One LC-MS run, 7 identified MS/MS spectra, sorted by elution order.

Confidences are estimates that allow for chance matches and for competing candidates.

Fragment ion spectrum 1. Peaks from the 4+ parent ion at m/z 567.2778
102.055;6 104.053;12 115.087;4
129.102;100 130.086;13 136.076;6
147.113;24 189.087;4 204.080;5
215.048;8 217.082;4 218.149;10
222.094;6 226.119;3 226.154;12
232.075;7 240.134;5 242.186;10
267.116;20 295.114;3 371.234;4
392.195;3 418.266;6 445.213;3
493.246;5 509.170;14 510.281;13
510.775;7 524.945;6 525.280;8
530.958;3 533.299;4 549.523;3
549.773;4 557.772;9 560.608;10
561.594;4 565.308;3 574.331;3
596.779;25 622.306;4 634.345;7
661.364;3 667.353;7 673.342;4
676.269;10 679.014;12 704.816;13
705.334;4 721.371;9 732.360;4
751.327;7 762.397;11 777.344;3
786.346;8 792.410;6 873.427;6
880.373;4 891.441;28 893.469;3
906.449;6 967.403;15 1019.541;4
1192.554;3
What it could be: {"AC[+57.0215]SNKDEKGEKINASTDSLAK": "99%"}
Modifications: carbamidomethylation on C2 | Theoretical neutral mass: 2265.0907 Da | Precursor error: -3.8 ppm | Share of listed intensity explained: 47% | Species: Homo sapiens
Explained peaks:
- y1-H2O+, 129.102
- y1+, 147.113
- y10++, 510.281
- y1-NH3+, 130.086
- y19+++, 679.014
- y2+, 218.149
- b6+, 676.269
- y7+, 721.371
- y13++, 667.353
- b2+, 232.075
- y6+, 634.345
- y9+, 906.449
- y8+, 792.410
- y4+, 418.266
- imm E, 102.055
- a2+, 204.080
- y5+, 533.299
- y10+, 1019.541
- y20+++, 732.360
- y20++++ 13C, 549.773
- y9-NH3++, 445.213
- y20++++, 549.523
- y15+++, 530.958
- y11++, 574.331
- y11-H2O++, 565.308

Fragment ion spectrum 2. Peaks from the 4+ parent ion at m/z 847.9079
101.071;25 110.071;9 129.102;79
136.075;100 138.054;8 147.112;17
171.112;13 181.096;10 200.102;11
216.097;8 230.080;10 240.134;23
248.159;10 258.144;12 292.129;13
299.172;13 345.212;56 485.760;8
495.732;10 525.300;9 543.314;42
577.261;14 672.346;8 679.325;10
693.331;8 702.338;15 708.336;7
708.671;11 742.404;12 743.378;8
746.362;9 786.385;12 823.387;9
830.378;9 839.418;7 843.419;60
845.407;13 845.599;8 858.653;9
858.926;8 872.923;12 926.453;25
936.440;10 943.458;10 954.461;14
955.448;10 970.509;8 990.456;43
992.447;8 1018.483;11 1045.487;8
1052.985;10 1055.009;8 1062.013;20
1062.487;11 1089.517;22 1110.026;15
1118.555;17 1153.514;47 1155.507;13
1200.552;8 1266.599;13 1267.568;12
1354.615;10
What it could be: {"KEINEKIDGSENKC[+57.0215]VYQSLYM[+15.9949]GNEPTPTK": "99%"}
Modifications: carbamidomethylation on C14 and oxidation on M21 | Theoretical neutral mass: 3387.5963 Da | Precursor error: +1.8 ppm | Share of listed intensity explained: 77% | Species: Homo sapiens
Explained peaks:
- imm Y, 136.075
- y1-H2O+, 129.102
- y8+, 843.419
- y3+, 345.212
- y10+, 1153.514
- y9+, 990.456
- y5+, 543.314
- imm Q, 101.071
- y9-CH4SO+, 926.453
- b2-H2O+, 240.134
- y10-CH4SO+, 1089.517
- b18++, 1062.013
- y1+, 147.112
- b19++, 1118.555
- b19-NH3++, 1110.026
- y10++, 577.261
- b16++, 954.461
- YQ internal, 292.129
- y11+, 1266.599
- y7+, 786.385
- b15++, 872.923
- b2+, 258.144
- b6+, 742.404
- y22++, 1267.568
- b18+++ 13C, 708.671
- b17++, 1018.483
- y9++, 495.732
- b18-H2O++, 1052.985
- y2+, 248.159
- b12++, 679.325
- b14++, 823.387
- y5-H2O+, 525.300
- b8++, 485.760
- b13++, 743.378
- y6+, 672.346
- QS internal, 216.097
- b8+, 970.509
- b18+++, 708.336

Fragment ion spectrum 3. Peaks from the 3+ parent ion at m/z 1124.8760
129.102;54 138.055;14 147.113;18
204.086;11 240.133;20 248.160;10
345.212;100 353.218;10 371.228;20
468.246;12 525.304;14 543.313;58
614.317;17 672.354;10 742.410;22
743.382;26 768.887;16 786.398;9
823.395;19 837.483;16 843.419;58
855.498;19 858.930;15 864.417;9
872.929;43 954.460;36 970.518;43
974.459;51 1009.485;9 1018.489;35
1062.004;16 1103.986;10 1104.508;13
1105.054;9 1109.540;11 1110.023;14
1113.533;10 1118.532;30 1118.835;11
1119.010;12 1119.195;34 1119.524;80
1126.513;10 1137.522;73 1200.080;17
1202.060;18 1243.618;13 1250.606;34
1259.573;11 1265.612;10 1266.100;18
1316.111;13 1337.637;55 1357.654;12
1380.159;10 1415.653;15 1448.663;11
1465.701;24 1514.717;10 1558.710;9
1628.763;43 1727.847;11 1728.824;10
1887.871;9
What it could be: {"KEINEKIDGSENKC[+57.0215]VYQSLYMGNEPTPTK": "99%"}
Modifications: carbamidomethylation on C14 | Theoretical neutral mass: 3371.6014 Da | Precursor error: +1.4 ppm | Share of listed intensity explained: 85% | Species: Homo sapiens
Explained peaks:
- y3+, 345.212
- precursor-NH3+++ 13C, 1119.524
- y10+, 1137.522
- y8+, 843.419
- y5+, 543.313
- y12+, 1337.637
- y1-H2O+, 129.102
- y9+, 974.459
- b8+, 970.518
- y14+, 1628.763
- b15++, 872.929
- b16++, 954.460
- b17++, 1018.489
- precursor-NH3+++, 1119.195
- y11+, 1250.606
- b13++, 743.382
- y13+, 1465.701
- b6+, 742.410
- b2-H2O+, 240.133
- b3+, 371.228
- b7+, 855.498
- b14++, 823.395
- y21++, 1202.060
- y1+, 147.113
- b20++, 1200.080
- b5+, 614.317
- b7-H2O+, 837.483
- b18++, 1062.004
- b24++, 1415.653
- y5-H2O+, 525.304
- b19-NH3++, 1110.023
- y23++, 1316.111
- b11+, 1243.618
- b4-NH3+, 468.246
- b12+, 1357.654
- y22++, 1259.573
- y13-NH3+, 1448.663
- b19-H2O++, 1109.540
- b26++, 1514.717
- b3-H2O+, 353.218
- y2+, 248.160
- y6+, 672.354
- y24++, 1380.159
- b17-H2O++, 1009.485
- y16+, 1887.871
- y7+, 786.398
- y15++, 864.417

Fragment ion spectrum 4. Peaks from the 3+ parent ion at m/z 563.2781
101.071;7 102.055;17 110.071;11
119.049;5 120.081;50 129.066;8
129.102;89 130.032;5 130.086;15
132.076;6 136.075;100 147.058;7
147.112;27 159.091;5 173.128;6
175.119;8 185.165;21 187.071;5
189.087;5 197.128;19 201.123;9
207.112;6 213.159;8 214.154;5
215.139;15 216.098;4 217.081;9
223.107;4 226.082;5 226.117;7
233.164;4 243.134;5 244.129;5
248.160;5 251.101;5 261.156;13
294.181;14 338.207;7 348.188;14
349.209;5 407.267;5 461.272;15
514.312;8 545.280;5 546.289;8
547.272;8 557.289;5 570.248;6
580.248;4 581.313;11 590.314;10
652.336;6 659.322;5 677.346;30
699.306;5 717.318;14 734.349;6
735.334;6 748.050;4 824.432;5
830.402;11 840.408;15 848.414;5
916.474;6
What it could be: {"EGGQ[+0.9840]KSFLYSELSNK": "99%"}
Modifications: deamidation on Q4 | Theoretical neutral mass: 1686.8101 Da | Precursor error: +1.4 ppm | Share of listed intensity explained: 67% | Species: Homo sapiens
Explained peaks:
- imm Y, 136.075
- y1-H2O+, 129.102
- imm F, 120.081
- y6+, 677.346
- y1+, 147.112
- a1+, 102.055
- y1-NH3+, 130.086
- EL-CO internal, 215.139
- y4+, 461.272
- y7+, 840.408
- b7-H2O+, 717.318
- y3+, 348.188
- y2+, 261.156
- b8-H2O+, 830.402
- y5+, 590.314
- LS internal, 201.123
- SE internal, 217.081
- LS-CO internal, 173.128
- b7+, 735.334
- b6-H2O+, 570.248
- b2+, 187.071
- SE-CO internal, 189.087
- b8+, 848.414
- b3-H2O+, 226.082
- EL internal, 243.134
- y2-NH3+, 244.129
- YS internal, 251.101
- a3+, 216.098
- YS-CO internal, 223.107

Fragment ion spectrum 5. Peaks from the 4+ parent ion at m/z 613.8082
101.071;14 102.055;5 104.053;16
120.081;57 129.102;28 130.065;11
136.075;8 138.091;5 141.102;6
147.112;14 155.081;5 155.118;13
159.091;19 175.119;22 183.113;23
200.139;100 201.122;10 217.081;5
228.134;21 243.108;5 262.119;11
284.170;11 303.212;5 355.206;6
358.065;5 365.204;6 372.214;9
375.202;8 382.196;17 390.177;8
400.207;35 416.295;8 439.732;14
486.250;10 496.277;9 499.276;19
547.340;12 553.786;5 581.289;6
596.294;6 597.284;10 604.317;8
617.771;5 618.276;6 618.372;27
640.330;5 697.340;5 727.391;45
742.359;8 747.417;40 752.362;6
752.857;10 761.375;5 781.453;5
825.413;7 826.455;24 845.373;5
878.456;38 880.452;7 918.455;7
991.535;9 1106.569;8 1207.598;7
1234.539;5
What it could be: {"NLFNQWKQN[+0.9840]ATDIMEAMLKR": "90%", "NLFNQWKQ[+0.9840]NATDIMEAMLKR": "5%"}
The peaks do not settle the modification site.
Modifications: deamidation on N9 | Theoretical neutral mass: 2451.2039 Da | Precursor error: -0.1 ppm | Share of listed intensity explained: 59% | Species: Homo sapiens
Explained peaks (best match):
- a2+, 200.139
- imm F, 120.081
- y6+, 747.417
- y7+, 878.456
- y5+, 618.372
- y1+, 175.119
- b2+, 228.134
- imm W, 159.091
- imm M, 104.053
- y7++, 439.732
- imm Q, 101.071
- y4+, 547.340
- FN internal, 262.119
- y13-NH3++, 752.857
- y8++, 496.277
- y8+, 991.535
- FNQ internal, 390.177
- y3+, 416.295
- y10++, 604.317
- y9+, 1106.569
- y18+++, 742.359
- b3+, 375.202
- y15++, 918.455
- y14++, 825.413
- y10+, 1207.598
- y6-H2O++, 365.204
- y13-H2O++, 752.362
- y12++, 697.340
- NQ internal, 243.108
- TD internal, 217.081
- y9++, 553.786
- y13++, 761.375
- y2+, 303.212
- imm E, 102.055

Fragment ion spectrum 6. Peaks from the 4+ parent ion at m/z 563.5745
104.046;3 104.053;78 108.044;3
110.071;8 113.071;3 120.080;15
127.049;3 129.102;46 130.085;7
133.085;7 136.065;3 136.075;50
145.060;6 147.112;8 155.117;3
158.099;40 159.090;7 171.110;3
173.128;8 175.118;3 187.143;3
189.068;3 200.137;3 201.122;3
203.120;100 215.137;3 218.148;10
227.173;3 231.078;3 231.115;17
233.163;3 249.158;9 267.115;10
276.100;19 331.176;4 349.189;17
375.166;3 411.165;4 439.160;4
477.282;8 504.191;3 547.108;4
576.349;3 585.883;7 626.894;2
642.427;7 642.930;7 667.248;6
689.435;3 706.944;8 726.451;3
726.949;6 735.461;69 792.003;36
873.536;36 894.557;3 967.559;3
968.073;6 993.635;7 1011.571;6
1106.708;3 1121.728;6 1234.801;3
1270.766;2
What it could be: {"MVSGMYLGELVRLILVKMAK": "99%"}
Modifications: none | Theoretical neutral mass: 2250.2666 Da | Precursor error: +1.0 ppm | Share of listed intensity explained: 76% | Species: Homo sapiens
Explained peaks:
- a2+, 203.120
- imm M, 104.053
- y13++, 735.461
- imm Y, 136.075
- y1-H2O+, 129.102
- y15++, 873.536
- y14++, 792.003
- SGM internal, 276.100
- y3+, 349.189
- b2+, 231.115
- y2+, 218.148
- y12++, 706.944
- y1+, 147.112
- y4+, 477.282
- y1-NH3+, 130.085
- y11++ 13C, 642.930
- y11++, 642.427
- y10++, 585.883
- SG internal, 145.060
- y13-NH3++, 726.949
- y3-H2O+, 331.176
- SGMY internal, 439.160
- LG internal, 171.110
- y6+, 689.435
- y2-H2O+, 200.137
- y5+, 576.349
- y13-H2O++, 726.451
- y17++, 967.559
- GM internal, 189.068
- y2-NH3+, 201.122
- b4+, 375.166
- LI internal, 227.173
- SG-H2O internal, 127.049

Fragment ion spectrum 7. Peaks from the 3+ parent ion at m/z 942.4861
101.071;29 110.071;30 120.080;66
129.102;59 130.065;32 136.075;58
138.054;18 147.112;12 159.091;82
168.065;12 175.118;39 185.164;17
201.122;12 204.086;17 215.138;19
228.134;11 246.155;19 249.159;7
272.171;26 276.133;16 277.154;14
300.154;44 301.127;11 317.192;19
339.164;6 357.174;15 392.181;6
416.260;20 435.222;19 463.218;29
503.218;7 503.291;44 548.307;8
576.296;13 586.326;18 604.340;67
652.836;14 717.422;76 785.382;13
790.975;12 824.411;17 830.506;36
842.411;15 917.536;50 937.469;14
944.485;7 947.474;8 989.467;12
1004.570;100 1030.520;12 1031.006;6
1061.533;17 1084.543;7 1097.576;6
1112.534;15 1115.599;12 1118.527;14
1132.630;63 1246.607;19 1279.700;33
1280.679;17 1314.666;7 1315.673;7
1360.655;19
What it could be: {"ADLYLEGKDQLGGWFQSSLLTSVAAR": "99%"}
Modifications: none | Theoretical neutral mass: 2824.4396 Da | Precursor error: -1.1 ppm | Share of listed intensity explained: 70% | Species: Homo sapiens
Explained peaks:
- y10+, 1004.570
- imm W, 159.091
- y7+, 717.422
- y6+, 604.340
- imm F, 120.080
- y11+, 1132.630
- imm Y, 136.075
- y9+, 917.536
- y5+, 503.291
- b3+, 300.154
- y1+, 175.118
- y8+, 830.506
- y12+, 1279.700
- b4+, 463.218
- imm Q, 101.071
- y4+, 416.260
- y3+, 317.192
- b13+, 1360.655
- y2+, 246.155
- a4+, 435.222
- LT internal, 215.138
- y6-H2O+, 586.326
- FQ internal, 276.133
- DQL internal, 357.174
- LY internal, 277.154
- b5+, 576.296
- b18-H2O++, 989.467
- SL internal, 201.122
- y11-NH3+, 1115.599
- LGG internal, 228.134
- GGW internal, 301.127
- a5+, 548.307
- LY-CO internal, 249.159
- DLY internal, 392.181

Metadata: Sample origin: Homo sapiens. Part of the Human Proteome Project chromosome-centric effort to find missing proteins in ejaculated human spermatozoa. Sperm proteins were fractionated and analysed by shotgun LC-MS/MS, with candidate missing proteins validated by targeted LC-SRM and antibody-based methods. Digest: trypsin. Fragmentation technique: HCD.